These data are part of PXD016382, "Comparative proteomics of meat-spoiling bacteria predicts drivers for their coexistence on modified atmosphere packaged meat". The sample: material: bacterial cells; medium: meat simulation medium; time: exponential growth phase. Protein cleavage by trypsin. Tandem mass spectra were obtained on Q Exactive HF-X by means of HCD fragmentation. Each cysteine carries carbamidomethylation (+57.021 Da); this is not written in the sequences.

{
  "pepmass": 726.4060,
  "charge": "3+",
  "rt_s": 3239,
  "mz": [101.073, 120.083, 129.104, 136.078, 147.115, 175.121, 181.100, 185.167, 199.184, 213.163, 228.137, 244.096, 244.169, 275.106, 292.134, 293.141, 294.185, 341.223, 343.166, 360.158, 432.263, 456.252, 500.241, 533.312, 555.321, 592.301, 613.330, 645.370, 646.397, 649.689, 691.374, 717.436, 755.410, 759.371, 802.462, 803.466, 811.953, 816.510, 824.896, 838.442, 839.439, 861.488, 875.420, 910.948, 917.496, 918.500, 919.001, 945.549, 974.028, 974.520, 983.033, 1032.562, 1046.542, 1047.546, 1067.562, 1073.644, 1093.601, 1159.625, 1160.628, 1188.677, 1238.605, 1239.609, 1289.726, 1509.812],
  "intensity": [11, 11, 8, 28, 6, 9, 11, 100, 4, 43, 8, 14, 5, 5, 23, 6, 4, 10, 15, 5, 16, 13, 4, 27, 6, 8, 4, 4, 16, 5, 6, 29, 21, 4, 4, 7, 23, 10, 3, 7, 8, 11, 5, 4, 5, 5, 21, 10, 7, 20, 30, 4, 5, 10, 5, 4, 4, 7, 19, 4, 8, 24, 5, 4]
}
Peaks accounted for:
y1	175.121
y4	432.263
y5	533.312
y6	646.397
y7	717.436
y8	816.510
y9	945.549
y10	1073.644
y11	1188.677
y12	1289.726
y12^2+	645.370
y14	1509.812
y14^2+	755.410
y15^2+	811.953
y16^2+	861.488
y17^2+	919.001
y18^2+	983.033
y19^2+	1032.562
b2	213.163
b3	341.223
b4	456.252
b5	555.321
y18-H2O^2+	974.028
y18-NH3^2+	974.520
a2	185.167
int. VQ	228.137
int. QD	244.096
int. VQD	343.166
imm Q	101.073
imm Y	136.078
Possible sequences: {"LVQDVLGYTDKEVAITGLSR": "99%"}
Modified residues: none
Formula: C96H161N25O32
Monoisotopic mass: 2176.1739 Da
Precursor error: +10.2 ppm
Explained intensity: 68%
Stretches of unproven order: G7-Y8, G17-S19